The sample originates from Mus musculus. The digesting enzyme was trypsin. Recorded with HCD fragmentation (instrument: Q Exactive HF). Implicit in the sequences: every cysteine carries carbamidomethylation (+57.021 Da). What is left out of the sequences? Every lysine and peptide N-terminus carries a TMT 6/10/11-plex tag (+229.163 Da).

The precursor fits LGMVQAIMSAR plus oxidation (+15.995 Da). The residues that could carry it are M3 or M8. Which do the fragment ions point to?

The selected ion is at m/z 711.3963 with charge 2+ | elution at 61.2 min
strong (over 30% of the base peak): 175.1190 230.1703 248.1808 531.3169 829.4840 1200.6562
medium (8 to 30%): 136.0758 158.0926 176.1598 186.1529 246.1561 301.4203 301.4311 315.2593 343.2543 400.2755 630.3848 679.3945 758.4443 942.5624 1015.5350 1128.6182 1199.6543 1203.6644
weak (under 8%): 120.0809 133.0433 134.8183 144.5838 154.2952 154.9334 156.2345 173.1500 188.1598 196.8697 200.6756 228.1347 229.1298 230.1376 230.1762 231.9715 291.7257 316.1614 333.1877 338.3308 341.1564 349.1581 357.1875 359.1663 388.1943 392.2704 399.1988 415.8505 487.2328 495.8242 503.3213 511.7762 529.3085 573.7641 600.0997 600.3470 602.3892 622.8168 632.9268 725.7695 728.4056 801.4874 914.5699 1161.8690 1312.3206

Judged by b3 at 531.3169, b5 at 758.4443 and b6 at 829.4840, the fit is to M8 and not to M3. Site = M8; peptide = LGMVQAIM[Oxidation]SAR.

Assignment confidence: very strong, 99%
Ion assignments: 175.1190 y1; 246.1561 y2; 333.1877 y3; 343.2543 b1; 400.2755 b2; 531.3169 b3; 630.3848 b4; 758.4443 b5; 829.4840 b6; 942.5624 b7; 158.0926 y1-NH3; 229.1298 y2-NH3; 316.1614 y3-NH3; 529.3085 y5-CH4SO; 600.3470 y6-CH4SO; 728.4056 y7-CH4SO; 388.1943 y7-NH3^2; 1015.5350 y10-CH4SO; 315.2593 a1; 503.3213 a3; 602.3892 a4; 801.4874 a6; 914.5699 a7; 679.3945 p-CH4SO^2; 230.1703 tag ion